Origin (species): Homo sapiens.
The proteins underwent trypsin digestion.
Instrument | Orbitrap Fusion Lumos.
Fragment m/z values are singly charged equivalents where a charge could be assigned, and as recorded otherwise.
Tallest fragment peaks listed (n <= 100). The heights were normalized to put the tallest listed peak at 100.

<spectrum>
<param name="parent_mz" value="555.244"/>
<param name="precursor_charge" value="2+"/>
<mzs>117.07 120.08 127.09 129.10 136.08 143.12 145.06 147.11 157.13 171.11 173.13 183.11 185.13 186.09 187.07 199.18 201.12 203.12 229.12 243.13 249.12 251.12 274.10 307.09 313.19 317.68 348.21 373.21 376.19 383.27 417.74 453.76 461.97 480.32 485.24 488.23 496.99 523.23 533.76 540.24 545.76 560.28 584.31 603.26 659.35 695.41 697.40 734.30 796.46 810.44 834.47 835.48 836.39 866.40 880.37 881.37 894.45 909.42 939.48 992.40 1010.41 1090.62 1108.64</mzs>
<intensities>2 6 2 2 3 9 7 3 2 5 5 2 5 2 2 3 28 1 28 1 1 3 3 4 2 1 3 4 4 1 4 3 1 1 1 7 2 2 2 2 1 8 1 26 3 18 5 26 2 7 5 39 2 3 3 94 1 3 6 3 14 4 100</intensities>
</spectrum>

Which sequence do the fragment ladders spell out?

Precursor neutral mass is 1108.473 Da (m/z 555.244, charge state 2+).

The y ions, taken from the C-terminus, build up from water plus a proton (19.018):
y1 185.13: +166.11 = R(+10.01)
y3 373.21: +188.08 = a gap that could be G + M, or S + T
y4 488.23: +115.02 = D
y5 603.26: +115.03 = D
y6 734.30: +131.04 = M
y7 881.37: +147.07 = F
y8 1010.41: +129.04 = E
Delta mass, final y ion to intact peptide (MH+): 99.07 = V

b series, N-terminal residue first, counted from a proton (1.007):
b2 229.12: +228.11 = a gap that could be D + L/I, or E + V, or M + P
b3 376.19: +147.07 = F

Combined: VEFMDD(188.08 Da)R[+10.0083]. These steps give only the mass of each gap.

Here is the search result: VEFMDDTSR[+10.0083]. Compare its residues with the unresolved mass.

188.08 Da is TS, whose residues add up to 188.080.
The peptide's calculated mass is 1108.473 Da.

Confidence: 99%
Identified fragments: y7 = 881.37; a2 = 201.12; b2 = 229.12; y5 = 603.26; y6 = 734.30; y8 = 1010.41; y4 = 488.23; immonium F = 120.08; y1 = 185.13; y3 = 373.21; b3 = 376.19; y8-H2O = 992.40